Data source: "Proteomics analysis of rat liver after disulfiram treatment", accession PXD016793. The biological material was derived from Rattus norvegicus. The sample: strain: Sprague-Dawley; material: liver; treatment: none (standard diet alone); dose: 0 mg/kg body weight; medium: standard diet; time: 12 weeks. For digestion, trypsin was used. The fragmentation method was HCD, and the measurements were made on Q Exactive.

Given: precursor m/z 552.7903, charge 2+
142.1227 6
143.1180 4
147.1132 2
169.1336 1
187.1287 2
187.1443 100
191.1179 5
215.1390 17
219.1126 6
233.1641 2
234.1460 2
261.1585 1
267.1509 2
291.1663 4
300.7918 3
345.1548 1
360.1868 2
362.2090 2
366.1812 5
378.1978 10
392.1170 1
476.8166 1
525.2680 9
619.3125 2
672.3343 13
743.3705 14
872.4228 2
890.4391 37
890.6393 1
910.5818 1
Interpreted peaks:
147.1132  y1
234.1460  y2
291.1663  y3
378.1978  y4
525.2680  y5
672.3343  y6
743.3705  y7
890.4391  y8
215.1390  b2
362.2090  b3
360.1868  y4-H2O
872.4228  y8-H2O
187.1443  a2
191.1179  internal FA-CO
219.1126  internal FA
233.1641  internal IF-CO
261.1585  internal IF
366.1812  internal FAF
Interpretation: TIFAFFSGSK [near certain]
Elemental formula: C54H77N11O14; Calculated mass: 1103.5651 Da; Precursor error: +0.8 ppm; Bond coverage: 8 of 9; Measured neutral mass: 1103.566 Da